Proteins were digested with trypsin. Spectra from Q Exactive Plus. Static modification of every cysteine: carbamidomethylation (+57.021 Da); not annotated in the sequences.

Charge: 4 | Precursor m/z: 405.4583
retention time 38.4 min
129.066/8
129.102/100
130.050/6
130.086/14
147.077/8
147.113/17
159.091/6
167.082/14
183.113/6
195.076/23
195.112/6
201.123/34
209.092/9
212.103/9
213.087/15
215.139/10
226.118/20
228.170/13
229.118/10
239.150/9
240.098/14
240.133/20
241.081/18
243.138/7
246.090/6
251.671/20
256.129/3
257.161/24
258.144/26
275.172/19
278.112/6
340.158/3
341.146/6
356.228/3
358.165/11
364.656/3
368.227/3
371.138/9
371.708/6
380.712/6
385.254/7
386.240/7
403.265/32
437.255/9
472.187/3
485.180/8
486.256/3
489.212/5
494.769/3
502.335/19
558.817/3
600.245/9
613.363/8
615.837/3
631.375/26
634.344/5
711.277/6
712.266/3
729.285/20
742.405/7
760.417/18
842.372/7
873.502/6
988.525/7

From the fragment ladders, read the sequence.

The precursor m/z of 405.4583 at charge 4+ translates to a neutral mass of 1617.804 Da.

The y series goes from the C-terminus, and its starting value is water plus a proton (19.018):
y1 147.113: +128.095 = K
y2 275.172: +128.059 = Q
y3 403.265: +128.093 = K
y4 502.335: +99.070 = V
y5 631.375: +129.040 = E
y6 760.417: +129.042 = E
y7 873.502: +113.085 = L/I
y8 988.525: +115.023 = D
From the last y ion to the intact peptide (MH+): 630.29 = a stretch of undetermined residues

From these steps alone: <630.29>DLEEVKQK. Leu and Ile weigh the same, so both are written L.

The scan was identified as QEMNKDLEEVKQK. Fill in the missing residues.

- QEMNK: calculated 630.280, observed 630.29
Peptide mass: 1617.803 Da (calculated).

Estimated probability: 99%
Annotation: [(129.102, "y(1)-H2O"), (130.086, "y(1)-NH3"), (147.113, "y(1)"), (201.123, "internal DL-CO"), (228.170, "internal VK"), (229.118, "internal DL"), (240.098, "b(2)-H2O"), (241.081, "b(2)-NH3"), (246.090, "internal MN"), (251.671, "y(4)²⁺"), (257.161, "y(2)-H2O"), (258.144, "y(2)-NH3"), (275.172, "y(2)"), (356.228, "internal VKQ"), (364.656, "b(6)-H2O²⁺"), (371.138, "b(3)-H2O"), (371.708, "y(6)-H2O²⁺"), (380.712, "y(6)²⁺"), (385.254, "y(3)-H2O"), (386.240, "y(3)-NH3"), (403.265, "y(3)"), (437.255, "y(7)²⁺"), (485.180, "b(4)-H2O"), (486.256, "y(8)-NH3²⁺"), (489.212, "internal MNKD"), (494.769, "y(8)²⁺"), (502.335, "y(4)"), (558.817, "y(9)²⁺"), (613.363, "y(5)-H2O"), (615.837, "y(10)²⁺"), (631.375, "y(5)"), (729.285, "b(6)-NH3"), (742.405, "y(6)-H2O"), (760.417, "y(6)"), (842.372, "b(7)-NH3"), (873.502, "y(7)"), (988.525, "y(8)")]